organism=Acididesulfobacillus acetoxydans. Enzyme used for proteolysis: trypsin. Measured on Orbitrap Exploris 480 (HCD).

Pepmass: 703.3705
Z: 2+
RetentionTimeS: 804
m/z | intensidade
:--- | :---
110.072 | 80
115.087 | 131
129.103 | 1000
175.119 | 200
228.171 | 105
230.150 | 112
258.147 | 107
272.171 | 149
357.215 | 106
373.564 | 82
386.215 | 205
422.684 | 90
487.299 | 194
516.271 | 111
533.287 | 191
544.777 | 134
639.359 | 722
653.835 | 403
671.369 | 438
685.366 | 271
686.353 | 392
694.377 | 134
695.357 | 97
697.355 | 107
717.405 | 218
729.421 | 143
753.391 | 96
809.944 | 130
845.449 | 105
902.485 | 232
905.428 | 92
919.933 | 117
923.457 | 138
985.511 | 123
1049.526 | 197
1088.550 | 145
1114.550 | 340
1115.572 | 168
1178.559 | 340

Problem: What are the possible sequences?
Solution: VKEM[Oxidation]GQALFGPGR, probability 99%

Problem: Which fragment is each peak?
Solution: 175.12 -> y1, 228.17 -> b2, 357.22 -> b3, 386.22 -> y4, 533.29 -> y5, 653.84 -> y12++, 671.37 -> precursor-CH4SO++, 717.41 -> y7, 902.49 -> y9, 1049.53 -> y10, 1178.56 -> y11

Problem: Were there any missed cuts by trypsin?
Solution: Cleavage did not occur after K2; the total is 1.